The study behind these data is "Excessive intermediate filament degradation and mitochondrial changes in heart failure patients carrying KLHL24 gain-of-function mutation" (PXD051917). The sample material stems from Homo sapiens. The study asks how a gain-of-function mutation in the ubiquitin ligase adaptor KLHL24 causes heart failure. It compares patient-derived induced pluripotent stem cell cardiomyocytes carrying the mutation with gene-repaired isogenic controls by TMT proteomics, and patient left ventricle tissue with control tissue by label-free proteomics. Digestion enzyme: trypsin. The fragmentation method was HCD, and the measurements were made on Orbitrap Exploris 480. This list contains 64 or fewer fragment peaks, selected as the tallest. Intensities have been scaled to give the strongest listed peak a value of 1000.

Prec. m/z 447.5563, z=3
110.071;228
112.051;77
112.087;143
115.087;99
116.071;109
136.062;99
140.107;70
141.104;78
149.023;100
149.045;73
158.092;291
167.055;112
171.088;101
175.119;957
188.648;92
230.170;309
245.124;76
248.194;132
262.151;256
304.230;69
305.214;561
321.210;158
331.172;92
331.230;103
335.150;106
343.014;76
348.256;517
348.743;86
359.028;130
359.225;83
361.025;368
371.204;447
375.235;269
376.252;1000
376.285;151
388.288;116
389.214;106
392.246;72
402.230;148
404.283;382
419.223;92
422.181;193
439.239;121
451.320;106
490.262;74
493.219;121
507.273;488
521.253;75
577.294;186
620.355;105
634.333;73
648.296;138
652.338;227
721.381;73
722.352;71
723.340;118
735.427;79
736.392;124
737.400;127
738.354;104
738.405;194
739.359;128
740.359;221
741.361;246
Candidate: [+304.2071]-VTNDNASC[+57.0215]R
Estimated confidence: 0.98
Intensity explained: 24%
Backbone bonds with an ion: 5 of 8
Protein match: CCN family member 2 (CCN2, P29279)
Location: 221-229
Measured neutral mass: 1339.647 Da
Stretches of unproven order: T2-N5
Explained peaks: R-NH3 immonium at 112.09 | y1-NH3 at 158.09 | y1 at 175.12 | whole tag at 305.21 | y2 at 335.15 | a1 at 376.29 | b1 at 404.28 | y3 at 422.18 | y4 at 493.22